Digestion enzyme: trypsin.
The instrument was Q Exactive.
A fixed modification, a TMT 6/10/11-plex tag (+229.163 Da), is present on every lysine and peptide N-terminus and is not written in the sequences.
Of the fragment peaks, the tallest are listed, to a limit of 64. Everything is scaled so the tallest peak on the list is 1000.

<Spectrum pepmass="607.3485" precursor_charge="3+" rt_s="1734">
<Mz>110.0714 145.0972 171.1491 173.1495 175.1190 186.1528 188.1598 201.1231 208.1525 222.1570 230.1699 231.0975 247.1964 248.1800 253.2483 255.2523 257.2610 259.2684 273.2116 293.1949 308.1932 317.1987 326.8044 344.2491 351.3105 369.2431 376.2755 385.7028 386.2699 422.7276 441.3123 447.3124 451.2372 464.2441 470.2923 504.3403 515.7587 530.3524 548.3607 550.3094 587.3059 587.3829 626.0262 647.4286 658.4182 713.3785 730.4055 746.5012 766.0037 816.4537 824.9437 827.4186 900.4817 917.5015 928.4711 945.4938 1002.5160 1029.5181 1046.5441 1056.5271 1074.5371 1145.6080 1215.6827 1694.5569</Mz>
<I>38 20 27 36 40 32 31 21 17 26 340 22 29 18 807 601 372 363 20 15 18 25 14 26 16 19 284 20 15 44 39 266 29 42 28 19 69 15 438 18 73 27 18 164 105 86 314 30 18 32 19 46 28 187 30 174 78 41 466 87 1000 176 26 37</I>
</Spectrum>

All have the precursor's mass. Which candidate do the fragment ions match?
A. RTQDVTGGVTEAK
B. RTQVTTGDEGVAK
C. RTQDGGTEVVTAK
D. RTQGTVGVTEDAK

C: RTQDGGTEVVTAK. Matches among the b and y ions: 5 for A, 4 for B, 12 for C and 4 for D.

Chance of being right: 99%
Ions assigned: 201.12: internal-VT, 230.17: whole tag, 231.10: internal-TE, 308.19: b3 2+, 376.28: y1, 385.70: b5-NH3 2+, 386.27: b1, 422.73: b6 2+, 447.31: y2, 464.24: b7-H2O 2+, 470.29: b2-NH3, 530.35: y3-H2O, 548.36: y3, 587.31: b9 2+, 587.38: a3, 647.43: y4, 713.38: b4-NH3, 730.41: b4, 746.50: y5, 827.42: b6-NH3, 917.50: a7, 928.47: b7-NH3, 945.49: b7, 1046.54: a8, 1056.53: b8-H2O, 1074.54: b8